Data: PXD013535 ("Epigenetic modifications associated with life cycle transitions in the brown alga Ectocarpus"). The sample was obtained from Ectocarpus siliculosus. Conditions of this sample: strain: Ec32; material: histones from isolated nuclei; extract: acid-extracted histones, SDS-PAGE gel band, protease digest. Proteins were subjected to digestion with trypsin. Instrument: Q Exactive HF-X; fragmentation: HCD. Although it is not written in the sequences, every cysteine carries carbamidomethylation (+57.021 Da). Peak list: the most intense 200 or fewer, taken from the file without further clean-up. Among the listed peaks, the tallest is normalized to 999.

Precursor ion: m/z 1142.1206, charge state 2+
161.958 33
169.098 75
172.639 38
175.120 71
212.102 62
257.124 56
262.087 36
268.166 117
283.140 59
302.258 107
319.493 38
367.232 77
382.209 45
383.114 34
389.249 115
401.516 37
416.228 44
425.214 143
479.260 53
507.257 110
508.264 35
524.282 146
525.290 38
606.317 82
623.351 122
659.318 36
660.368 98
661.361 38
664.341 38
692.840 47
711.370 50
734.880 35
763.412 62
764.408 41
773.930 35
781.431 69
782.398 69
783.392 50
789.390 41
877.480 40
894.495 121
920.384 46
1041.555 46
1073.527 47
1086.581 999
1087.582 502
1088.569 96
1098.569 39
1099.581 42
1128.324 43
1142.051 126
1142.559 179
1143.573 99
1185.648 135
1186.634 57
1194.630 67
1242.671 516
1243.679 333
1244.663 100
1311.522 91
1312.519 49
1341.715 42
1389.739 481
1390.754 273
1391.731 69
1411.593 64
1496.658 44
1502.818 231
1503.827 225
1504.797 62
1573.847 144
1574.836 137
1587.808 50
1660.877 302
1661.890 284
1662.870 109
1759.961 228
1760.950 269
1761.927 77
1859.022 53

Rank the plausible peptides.
AANPAVVSALFGVPSLEGVDLTR, probability 0.99

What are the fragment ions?
175.120 -> y1 | 389.249 -> y3 | 660.368 -> y6 | 1086.581 -> y10 | 1185.648 -> y11 | 1242.671 -> y12 | 1389.739 -> y13 | 1502.818 -> y14 | 1573.847 -> y15 | 1660.877 -> y16 | 1759.961 -> y17 | 1859.022 -> y18 | 257.124 -> b3 | 425.214 -> b5 | 524.282 -> b6 | 623.351 -> b7 | 781.431 -> b9 | 894.495 -> b10 | 507.257 -> b6-NH3 | 606.317 -> b7-NH3 | 763.412 -> b9-H2O | 877.480 -> b10-NH3 | 1662.870 -> b18-H2O | 1761.927 -> b19-H2O | 169.098 -> int(PA) | 212.102 -> int(NP) | 268.166 -> int(PAV) | 283.140 -> int(ANP) | 367.232 -> int(PAVV) | 382.209 -> int(NPAV) | 508.264 -> b6-NH3 13C | 525.290 -> b6 13C | 1087.582 -> y10 13C | 1243.679 -> y12 13C | 1390.754 -> y13 13C | 1503.827 -> y14 13C | 1661.890 -> y16 13C | 1760.950 -> y17 13C